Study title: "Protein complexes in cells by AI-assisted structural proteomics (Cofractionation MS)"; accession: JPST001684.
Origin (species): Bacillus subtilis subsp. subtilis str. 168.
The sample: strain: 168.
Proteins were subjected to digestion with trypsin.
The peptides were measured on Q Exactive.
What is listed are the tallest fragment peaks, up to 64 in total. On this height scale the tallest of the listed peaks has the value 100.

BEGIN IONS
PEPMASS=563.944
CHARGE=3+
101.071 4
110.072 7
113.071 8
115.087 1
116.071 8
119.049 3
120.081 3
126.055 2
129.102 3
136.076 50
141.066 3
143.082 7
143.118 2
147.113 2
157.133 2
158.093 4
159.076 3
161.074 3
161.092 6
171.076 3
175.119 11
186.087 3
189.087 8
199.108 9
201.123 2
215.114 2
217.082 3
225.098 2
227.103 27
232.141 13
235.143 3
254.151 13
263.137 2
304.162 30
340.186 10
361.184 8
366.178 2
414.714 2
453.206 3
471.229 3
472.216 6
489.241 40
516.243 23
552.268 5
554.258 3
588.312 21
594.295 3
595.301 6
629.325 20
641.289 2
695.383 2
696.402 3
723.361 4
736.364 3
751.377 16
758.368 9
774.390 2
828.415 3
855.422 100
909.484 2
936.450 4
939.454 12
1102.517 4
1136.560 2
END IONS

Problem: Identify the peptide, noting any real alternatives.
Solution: {"STDLHSLGQYVQEGR": "near certain"}

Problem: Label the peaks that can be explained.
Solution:
101.071: imm(Q)
110.072: imm(H)
136.076: imm(Y)
158.093: y1-NH3
161.092: a2
171.076: b2-H2O
175.119: y1
186.087: GQ internal
189.087: b2
201.123: SL internal
215.114: y2-NH3
217.082: TD internal
225.098: HS internal
232.141: y2
235.143: YV-CO internal
263.137: YV internal
361.184: y3
366.178: DLH internal
471.229: y4-H2O
472.216: y4-NH3
489.241: y4
554.258: b5
588.312: y5
641.289: b6
736.364: b7-H2O
751.377: y6
936.450: y8
939.454: b9
1102.517: b10
1136.560: y10

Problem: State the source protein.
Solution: Glucose-6-phosphate isomerase (pgi, P80860), residues 307 to 321.

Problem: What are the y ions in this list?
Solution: y1, y2, y3, y4, y5, y6, y8 and y10.

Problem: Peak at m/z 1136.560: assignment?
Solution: m/z 1136.560 is y10: the last 10 residues (SLGQYVQEGR), charge 1+.